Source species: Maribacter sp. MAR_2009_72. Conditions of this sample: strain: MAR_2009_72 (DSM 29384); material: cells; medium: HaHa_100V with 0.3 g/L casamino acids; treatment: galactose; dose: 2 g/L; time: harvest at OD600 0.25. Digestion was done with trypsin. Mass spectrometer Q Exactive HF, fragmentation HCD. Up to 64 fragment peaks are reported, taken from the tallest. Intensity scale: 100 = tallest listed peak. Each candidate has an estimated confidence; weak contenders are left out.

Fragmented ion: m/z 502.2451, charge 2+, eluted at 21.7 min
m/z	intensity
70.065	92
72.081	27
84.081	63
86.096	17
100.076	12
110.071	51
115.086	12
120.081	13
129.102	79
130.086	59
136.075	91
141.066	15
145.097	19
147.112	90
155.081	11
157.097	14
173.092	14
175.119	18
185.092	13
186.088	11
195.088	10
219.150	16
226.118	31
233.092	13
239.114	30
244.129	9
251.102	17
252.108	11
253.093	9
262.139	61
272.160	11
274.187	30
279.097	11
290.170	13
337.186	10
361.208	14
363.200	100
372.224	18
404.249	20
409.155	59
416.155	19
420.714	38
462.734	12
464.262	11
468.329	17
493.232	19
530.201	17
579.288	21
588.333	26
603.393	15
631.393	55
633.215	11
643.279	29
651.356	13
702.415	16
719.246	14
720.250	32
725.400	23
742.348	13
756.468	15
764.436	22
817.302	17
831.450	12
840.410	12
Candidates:
1. YDHNLVDK (99%)
Modified residues: none; Theoretical neutral mass: 1002.4771 Da; Precursor error: -1.4 ppm; Matched intensity: 53%; Termini: one end was not made by the enzyme; Order not shown by the fragments: none
Fragment annotation: 72.081 = imm V; 84.081 = imm K-NH3; 86.096 = imm L/I; 110.071 = imm H; 129.102 = y1-H2O; 130.086 = y1-NH3; 136.075 = imm Y; 147.112 = y1; 244.129 = y2-H2O; 251.102 = a2; 252.108 = int HN; 253.093 = int DH; 262.139 = y2; 279.097 = b2; 361.208 = y3; 363.200 = y6^2+; 416.155 = b3; 420.714 = y7^2+; 464.262 = int HNLV; 530.201 = b4; 588.333 = y5; 643.279 = b5; 725.400 = y6; 742.348 = b6; 840.410 = y7